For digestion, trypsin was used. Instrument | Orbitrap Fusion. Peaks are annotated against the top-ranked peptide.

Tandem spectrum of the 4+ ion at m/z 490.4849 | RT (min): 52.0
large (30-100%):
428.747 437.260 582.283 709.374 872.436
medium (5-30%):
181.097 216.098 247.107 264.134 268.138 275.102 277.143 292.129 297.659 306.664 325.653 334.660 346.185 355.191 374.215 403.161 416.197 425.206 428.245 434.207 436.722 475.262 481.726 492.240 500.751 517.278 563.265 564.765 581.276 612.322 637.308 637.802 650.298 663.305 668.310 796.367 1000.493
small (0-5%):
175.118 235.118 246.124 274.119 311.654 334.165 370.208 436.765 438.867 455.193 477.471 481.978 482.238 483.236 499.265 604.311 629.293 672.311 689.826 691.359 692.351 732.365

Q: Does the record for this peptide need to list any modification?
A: Yes (oxidation on M2).

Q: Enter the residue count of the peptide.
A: A total of 16 residues.

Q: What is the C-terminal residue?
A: It is arginine (R).

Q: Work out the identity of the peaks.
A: 175.118 y1 | 216.098 internal-SQ | 235.118 internal-PH | 264.134 internal-QY-CO | 292.129 internal-QY | 297.659 y5-H2O(2+) | 306.664 y5(2+) | 325.653 b6-H2O(2+) | 334.660 b6(2+) | 346.185 y6-H2O(2+) | 355.191 y6(2+) | 370.208 b4-CH4SO | 374.215 y3 | 416.197 b4-H2O | 434.207 b4 | 436.722 y7(2+) | 455.193 internal-YQY | 475.262 y4 | 492.240 y8-NH3(2+) | 500.751 y8(2+) | 517.278 b5-CH4SO | 563.265 b5-H2O | 581.276 b5 | 582.283 y9(2+) | 604.311 b6-CH4SO | 612.322 y5 | 637.308 y10-H2O(2+) | 637.802 y10-NH3(2+) | 650.298 b6-H2O | 668.310 b6 | 689.826 y11(2+) | 691.359 y6-H2O | 692.351 y6-NH3 | 709.374 y6 | 732.365 b7-CH4SO | 796.367 b7 | 872.436 y7 | 1000.493 y8

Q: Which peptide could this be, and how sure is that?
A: KM(+15.99)GTFSQYQYPHTQAR
Posterior probability: 0.99

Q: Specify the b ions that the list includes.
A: b4, b5, b6 and b7.

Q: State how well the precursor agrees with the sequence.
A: The calculated m/z is 490.4849, so the error is 0.0 ppm.

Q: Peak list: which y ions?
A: y1, y3, y4, y5, y6, y7, y8, y9 and y11.